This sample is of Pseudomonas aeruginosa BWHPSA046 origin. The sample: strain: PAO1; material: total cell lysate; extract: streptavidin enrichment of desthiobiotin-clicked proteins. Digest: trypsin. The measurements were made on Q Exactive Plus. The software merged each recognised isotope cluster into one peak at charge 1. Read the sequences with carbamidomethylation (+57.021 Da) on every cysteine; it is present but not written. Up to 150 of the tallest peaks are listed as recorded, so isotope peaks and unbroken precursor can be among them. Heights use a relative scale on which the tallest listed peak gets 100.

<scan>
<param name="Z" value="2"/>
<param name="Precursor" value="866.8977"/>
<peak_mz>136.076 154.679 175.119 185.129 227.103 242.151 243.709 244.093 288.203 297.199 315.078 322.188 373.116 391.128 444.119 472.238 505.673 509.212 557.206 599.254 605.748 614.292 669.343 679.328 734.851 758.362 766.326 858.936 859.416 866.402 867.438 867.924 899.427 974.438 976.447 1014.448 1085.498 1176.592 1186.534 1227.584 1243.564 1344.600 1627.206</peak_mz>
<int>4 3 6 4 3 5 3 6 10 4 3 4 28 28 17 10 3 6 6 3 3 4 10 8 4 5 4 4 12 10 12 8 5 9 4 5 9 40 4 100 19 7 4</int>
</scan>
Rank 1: LAGM(+15.99)TGTADTEAFEFR, probability 99%
PTMs: oxidation on M4; Molecular formula: C74H113N19O27S; Intensity explained: 18%; Bond coverage: 11 of 15; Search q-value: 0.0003; Stretches of unproven order: L1-A2, T10-E11, A12-E14
Annotation:
* 1243.564 = y11
* 669.343 = y5
* 1085.498 = y9
* 1344.600 = y12
* 175.119 = y1
* 242.151 = b3
* 899.427 = y7
* 1014.448 = y8
* 322.188 = y2
* 1186.534 = y10
* 766.326 = y14-NH3^2+
* 185.129 = b2